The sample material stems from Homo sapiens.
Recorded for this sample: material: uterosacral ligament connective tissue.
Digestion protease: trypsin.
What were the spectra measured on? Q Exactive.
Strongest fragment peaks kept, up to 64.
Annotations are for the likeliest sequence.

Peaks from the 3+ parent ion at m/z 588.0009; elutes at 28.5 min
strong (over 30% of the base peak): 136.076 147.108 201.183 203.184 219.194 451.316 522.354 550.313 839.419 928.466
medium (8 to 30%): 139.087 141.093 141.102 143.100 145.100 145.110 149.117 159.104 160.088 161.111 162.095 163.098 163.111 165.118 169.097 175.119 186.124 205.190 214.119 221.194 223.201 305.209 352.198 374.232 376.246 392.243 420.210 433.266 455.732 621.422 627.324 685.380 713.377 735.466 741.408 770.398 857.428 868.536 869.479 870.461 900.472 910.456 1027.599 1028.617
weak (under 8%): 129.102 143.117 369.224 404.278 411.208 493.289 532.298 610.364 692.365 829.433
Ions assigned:
451.32 → y1
522.35 → y2
621.42 → y3
735.47 → y4
392.24 → b1
493.29 → b2
550.31 → b3
713.38 → b4
770.40 → b5
857.43 → b6
928.47 → b7
532.30 → b3-H2O
839.42 → b6-H2O
910.46 → b7-H2O
685.38 → a4
829.43 → a6
900.47 → a7
136.08 → imm(Y)
305.21 → whole tag
Possible peptides:
#1 [iTRAQ8plex]-STGYGSAVNVAK[iTRAQ8plex] (confidence 99%)
Theoretical neutral mass: 1760.9882 Da
Error: -4.2 ppm
Intensity explained: 40%
Cleavages seen: 11 of 11
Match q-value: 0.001
Observed mass: 1760.981 Da
Specificity: one end was not made by the enzyme